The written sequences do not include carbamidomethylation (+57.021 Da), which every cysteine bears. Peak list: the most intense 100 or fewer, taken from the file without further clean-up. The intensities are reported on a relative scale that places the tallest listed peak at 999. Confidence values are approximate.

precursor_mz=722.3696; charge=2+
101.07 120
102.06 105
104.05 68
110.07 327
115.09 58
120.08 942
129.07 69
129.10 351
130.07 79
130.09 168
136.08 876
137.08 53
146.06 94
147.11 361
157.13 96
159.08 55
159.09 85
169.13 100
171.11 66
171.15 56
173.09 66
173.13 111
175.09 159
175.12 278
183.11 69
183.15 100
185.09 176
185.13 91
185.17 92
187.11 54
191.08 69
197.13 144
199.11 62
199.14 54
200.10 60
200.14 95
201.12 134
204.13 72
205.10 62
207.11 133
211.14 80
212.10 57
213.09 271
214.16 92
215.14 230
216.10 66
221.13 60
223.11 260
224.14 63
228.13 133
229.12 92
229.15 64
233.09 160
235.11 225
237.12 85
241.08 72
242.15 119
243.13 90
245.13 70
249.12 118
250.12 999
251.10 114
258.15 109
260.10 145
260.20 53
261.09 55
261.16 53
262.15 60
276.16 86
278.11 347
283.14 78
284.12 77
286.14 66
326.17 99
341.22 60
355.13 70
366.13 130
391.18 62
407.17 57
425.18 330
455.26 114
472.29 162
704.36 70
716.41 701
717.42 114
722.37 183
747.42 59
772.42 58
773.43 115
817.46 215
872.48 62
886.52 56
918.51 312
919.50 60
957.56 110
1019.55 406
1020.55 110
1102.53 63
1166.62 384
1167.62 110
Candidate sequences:
#1 NYFTTTPFPISR [high]
Mods: none
Formula: C68H98N16O19
Monoisotopic mass: 1442.7194 Da
Matched intensity: 51%
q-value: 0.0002
From protein: PUM-HD domain-containing protein (puf-9, Q23191)
Precursor neutral mass: 1442.725 Da
Peak annotations: y1 (175.12) | y2 (262.15) | y4 (472.29) | y6 (716.41) | y7 (817.46) | y8 (918.51) | y9 (1019.55) | y10 (1166.62) | b2 (278.11) | b3 (425.18) | y2-NH3 (245.13) | y4-NH3 (455.26) | b2-H2O (260.10) | b2-NH3 (261.09) | b3-H2O (407.17) | a2 (250.12) | precursor++ (722.37) | int(TP-CO) (171.11) | int(IS-CO) (173.13) | int(IS-H2O) (183.11) | int(PI-CO) (183.15) | int(TP) (199.11) | int(IS) (201.12) | int(PI) (211.14) | int(FT-CO) (221.13) | int(FT) (249.12) | imm(F) (120.08) | imm(Y) (136.08) | imm(Y) M+1 (137.08) | y9 M+1 (1020.55) | y10 M+1 (1167.62)

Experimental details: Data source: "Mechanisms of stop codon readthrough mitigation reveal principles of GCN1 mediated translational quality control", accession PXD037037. The study's record names Caenorhabditis elegans and Homo sapiens. Digestion: trypsin. Acquired on Q Exactive HF with HCD.